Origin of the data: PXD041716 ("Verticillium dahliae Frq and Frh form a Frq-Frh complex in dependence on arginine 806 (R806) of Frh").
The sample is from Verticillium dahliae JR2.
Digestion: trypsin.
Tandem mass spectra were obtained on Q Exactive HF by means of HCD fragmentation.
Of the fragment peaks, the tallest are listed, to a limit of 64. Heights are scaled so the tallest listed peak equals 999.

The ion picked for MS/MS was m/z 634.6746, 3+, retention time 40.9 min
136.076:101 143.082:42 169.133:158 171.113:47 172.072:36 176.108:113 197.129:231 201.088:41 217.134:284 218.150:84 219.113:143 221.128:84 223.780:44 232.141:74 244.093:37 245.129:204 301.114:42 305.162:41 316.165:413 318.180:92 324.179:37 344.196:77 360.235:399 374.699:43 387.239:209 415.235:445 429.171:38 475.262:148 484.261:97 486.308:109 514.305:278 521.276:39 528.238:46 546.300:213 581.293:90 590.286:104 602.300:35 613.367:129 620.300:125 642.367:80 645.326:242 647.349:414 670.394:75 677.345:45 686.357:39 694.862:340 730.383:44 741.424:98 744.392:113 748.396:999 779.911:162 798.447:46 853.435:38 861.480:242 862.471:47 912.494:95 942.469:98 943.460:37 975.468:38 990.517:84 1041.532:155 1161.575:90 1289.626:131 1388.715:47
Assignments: 169.133 [a2], 171.113 [internal AV], 172.072 [internal GN], 197.129 [b2], 217.134 [internal PF-CO], 219.113 [internal FA], 244.093 [internal NE], 245.129 [internal PF], 301.114 [internal GNE], 316.165 [internal PFA], 318.180 [internal FAV], 324.179 [y6++], 344.196 [b3], 360.235 [y3], 374.699 [y7++], 387.239 [a4], 415.235 [b4], 475.262 [y4], 486.308 [a5], 514.305 [b5], 546.300 [y5], 581.293 [y11++], 613.367 [b6], 645.326 [y13++], 647.349 [y6], 670.394 [b7], 686.357 [y14-NH3++], 694.862 [y14++], 730.383 [y7-H2O], 741.424 [b8], 744.392 [y15++], 748.396 [y7], 779.911 [y16++], 798.447 [b9], 853.435 [y17++], 861.480 [y8], 912.494 [b10], 990.517 [y9], 1041.532 [b11], 1161.575 [y11], 1289.626 [y13], 1388.715 [y14]
Top candidate: VPFAVVGAGNEITTADGRK
Conf.: very likely
Calculated monoisotopic mass: 1901.0007 Da | Precursor error: +0.7 ppm | Share of listed intensity explained: 83% | Cleavages seen: 15 of 18 | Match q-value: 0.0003 | Residues whose order the peaks leave open: V1-P2, G17-K19